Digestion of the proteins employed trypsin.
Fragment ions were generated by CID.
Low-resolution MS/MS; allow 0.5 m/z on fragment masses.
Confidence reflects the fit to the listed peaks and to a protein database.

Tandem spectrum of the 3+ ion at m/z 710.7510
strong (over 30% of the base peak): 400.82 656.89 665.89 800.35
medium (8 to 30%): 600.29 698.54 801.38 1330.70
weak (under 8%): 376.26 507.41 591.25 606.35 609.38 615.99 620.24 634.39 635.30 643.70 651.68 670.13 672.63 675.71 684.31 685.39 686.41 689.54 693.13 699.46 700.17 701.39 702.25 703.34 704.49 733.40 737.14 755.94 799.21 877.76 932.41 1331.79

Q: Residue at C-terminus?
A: Lysine (K).

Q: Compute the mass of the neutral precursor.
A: Result 2129.231 Da; calc: (m/z − 1.00728) × 3.

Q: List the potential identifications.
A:
#1 [TMT6plex]-LQGYQLPSTLPPVMK[TMT6plex] (99%)

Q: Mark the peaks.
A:
| m/z | ion |
|---|---|
| 376.26 | y1 |
| 400.82 | y5++ |
| 507.41 | y2 |
| 600.29 | y9++ or b9-H2O++ |
| 606.35 | y3 |
| 609.38 | b9++ |
| 656.89 | y10++ or b10-H2O++ |
| 665.89 | b10++ |
| 703.34 | y4 |
| 704.49 | y4 isotope |
| 800.35 | y5 |
| 932.41 | b6 |
| 1330.70 | b10 |
| 1331.79 | b10 isotope |